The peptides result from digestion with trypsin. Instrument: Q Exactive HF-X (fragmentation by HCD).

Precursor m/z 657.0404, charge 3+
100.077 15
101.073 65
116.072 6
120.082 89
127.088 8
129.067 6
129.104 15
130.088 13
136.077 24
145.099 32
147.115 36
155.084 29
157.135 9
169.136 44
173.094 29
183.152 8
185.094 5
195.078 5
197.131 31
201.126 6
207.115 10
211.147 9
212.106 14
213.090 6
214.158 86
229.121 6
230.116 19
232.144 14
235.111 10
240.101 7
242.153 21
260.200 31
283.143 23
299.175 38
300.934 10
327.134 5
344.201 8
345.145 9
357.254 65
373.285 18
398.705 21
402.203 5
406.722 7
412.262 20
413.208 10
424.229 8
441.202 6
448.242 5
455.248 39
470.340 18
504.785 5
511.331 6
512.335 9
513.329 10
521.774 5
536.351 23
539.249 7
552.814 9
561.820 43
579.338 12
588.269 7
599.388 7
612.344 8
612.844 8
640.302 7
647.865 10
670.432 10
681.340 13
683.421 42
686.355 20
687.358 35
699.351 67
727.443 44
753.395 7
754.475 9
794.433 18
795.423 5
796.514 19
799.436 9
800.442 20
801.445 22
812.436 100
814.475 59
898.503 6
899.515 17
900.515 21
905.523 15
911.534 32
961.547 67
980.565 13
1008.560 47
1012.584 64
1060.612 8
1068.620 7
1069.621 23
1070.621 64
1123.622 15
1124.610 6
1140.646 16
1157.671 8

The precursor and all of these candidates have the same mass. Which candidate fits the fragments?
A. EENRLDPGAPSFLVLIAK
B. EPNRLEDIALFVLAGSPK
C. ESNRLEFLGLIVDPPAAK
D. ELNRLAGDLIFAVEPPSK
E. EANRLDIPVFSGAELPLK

E.

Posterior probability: 0.99
Assignments: 812.44 [b7+], 120.08 [F immonium], 699.35 [b6+], 961.55 [y9+], 357.25 [y3+], 814.48 [y8+], 1008.56 [b9+], 727.44 [y7+], 455.25 [b8++], 147.12 [y1+], 911.53 [y17-H2O++], 260.20 [y2+], 173.09 [a2+], 470.34 [y4+], 1140.65 [y11-NH3+], 129.10 [y1-H2O+], 130.09 [y1-NH3+], 681.34 [b6-H2O+], 980.57 [a9+], 579.34 [y11++], 345.15 [int(SGAE)], 1157.67 [y11+], 1060.61 [y10+], 344.20 [int(PVF)], 599.39 [y5+], 406.72 [b7++], 504.79 [b9++]